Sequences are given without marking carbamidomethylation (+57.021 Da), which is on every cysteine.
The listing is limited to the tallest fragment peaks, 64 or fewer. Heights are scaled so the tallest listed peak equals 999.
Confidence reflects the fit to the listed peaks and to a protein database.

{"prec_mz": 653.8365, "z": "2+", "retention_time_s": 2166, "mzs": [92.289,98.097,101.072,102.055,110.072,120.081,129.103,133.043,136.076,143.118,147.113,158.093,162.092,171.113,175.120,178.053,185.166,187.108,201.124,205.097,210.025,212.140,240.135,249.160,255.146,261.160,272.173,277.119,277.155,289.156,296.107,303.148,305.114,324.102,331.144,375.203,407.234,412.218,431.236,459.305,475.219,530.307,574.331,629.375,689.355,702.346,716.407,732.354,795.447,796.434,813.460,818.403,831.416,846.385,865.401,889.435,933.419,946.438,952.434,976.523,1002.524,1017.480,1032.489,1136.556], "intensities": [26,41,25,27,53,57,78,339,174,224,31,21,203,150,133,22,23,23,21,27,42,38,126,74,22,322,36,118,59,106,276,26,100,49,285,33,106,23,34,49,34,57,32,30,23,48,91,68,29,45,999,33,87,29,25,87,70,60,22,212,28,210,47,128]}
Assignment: AVCYPSVQNLR
Match confidence: 0.90
Elemental formula: C56H91N17O17S
Precursor error: +6.5 ppm
Bonds covered: 7 of 10
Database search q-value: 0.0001
Protein's organism: Gibberella zeae
Neutral mass: 1305.658 Da
Residues whose order the peaks leave open: A1-V2, Q8-L10
Fragment assignments:
- 101.07: immonium Q
- 133.04: immonium C(cam)
- 136.08: immonium Y
- 143.12: a2
- 158.09: y1-NH3
- 171.11: b2
- 175.12: y1
- 187.11: int SV
- 296.11: int CY-CO
- 303.15: a3
- 324.10: int CY
- 331.14: b3
- 407.23: y7(2+)
- 412.22: int PSVQ
- 530.31: y4
- 629.38: y5
- 716.41: y6
- 795.45: y7-H2O
- 796.43: y7-NH3
- 813.46: y7
- 976.52: y8
- 1136.56: y9

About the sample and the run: The sample was sourced from Fusarium graminearum. Sample conditions: extract: stress granule-enriched fraction. The digestion used trypsin. MS instrument: Q Exactive.